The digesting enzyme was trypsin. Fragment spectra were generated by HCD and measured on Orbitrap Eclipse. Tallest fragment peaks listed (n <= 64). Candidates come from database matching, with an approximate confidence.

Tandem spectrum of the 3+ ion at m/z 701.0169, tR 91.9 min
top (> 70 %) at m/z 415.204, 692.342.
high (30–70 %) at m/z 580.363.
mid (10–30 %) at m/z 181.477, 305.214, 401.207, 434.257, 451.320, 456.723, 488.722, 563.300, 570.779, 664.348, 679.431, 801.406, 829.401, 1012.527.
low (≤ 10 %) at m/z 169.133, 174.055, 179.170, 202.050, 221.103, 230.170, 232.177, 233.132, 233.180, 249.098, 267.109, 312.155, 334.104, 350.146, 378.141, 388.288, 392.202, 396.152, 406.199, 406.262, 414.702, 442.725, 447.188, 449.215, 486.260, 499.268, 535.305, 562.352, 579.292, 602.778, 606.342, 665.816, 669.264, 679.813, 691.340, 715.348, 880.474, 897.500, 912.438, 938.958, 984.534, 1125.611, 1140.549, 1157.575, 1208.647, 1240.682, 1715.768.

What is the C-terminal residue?
Lysine, written K.

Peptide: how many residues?
Length: 11 residues.

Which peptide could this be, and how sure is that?
(tmtpro)-EEEHM(ox)IDW(diox)VEK(tmtpro) (0.90)

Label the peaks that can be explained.
451.320,y1
580.363,y2
679.431,y3
897.500,y4
1012.527,y5
1125.611,y6
434.257,b1
563.300,b2
692.342,b3
829.401,b4
415.204,b4²⁺
488.722,b5²⁺
602.778,b7²⁺
562.352,y2-H2O
880.474,y4-NH3
1208.647,y7-CH4SO
406.199,b4-H2O²⁺
912.438,b5-CH4SO
1140.549,b7-CH4SO
406.262,a1
535.305,a2
664.348,a3
801.406,a4
249.098,internal EH-H2O
267.109,internal EH
334.104,internal DW(diox)
378.141,internal EEH-H2O
396.152,internal EEH
447.188,internal IDW(diox)
305.214,tag ion

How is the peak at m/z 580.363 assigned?
The peak at m/z 580.363 is y2: the last 2 residues (EK), charge 1+.

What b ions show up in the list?
b1, b2, b3, b4, b5 and b7.